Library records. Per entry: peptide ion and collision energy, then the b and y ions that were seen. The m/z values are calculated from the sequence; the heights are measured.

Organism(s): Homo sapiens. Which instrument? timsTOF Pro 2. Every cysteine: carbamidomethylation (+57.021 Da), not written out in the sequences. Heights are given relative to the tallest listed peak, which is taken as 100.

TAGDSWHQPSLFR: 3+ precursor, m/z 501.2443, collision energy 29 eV
345.140	36	b4
435.271	42	y3
522.303	20	y4
535.780	65	y8(2+)
579.296	68	y9(2+)
619.356	81	y5
636.810	81	y10(2+)
665.320	100	y11(2+)
700.839	3	y12(2+)
747.415	23	y6
884.474	36	y7

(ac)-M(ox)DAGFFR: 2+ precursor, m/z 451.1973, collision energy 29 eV
305.080	43	b2
322.187	22	y2
376.117	38	b3
433.139	32	b4
469.256	31	y3
526.277	70	y4
597.314	54	y5
712.341	100	y6

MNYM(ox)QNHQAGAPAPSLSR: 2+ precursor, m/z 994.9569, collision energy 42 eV
409.154	61	b3
556.189	84	b4
559.320	55	y5
727.410	100	y7
798.291	78	b6
855.468	100	y9
926.505	64	y10

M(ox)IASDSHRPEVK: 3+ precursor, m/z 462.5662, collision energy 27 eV
261.127	39	b2
332.164	47	b3
375.224	45	y3
383.222	46	y6(2+)
426.738	58	y7(2+)
472.277	29	y4
484.251	40	y8(2+)
506.237	82	b9(2+)
527.767	86	y9(2+)
563.286	100	y10(2+)
619.828	69	y11(2+)
620.293	41	b11(2+)
621.255	24	b6
628.378	74	y5
765.437	38	y6
852.469	52	y7
967.496	34	y8
1054.528	9	y9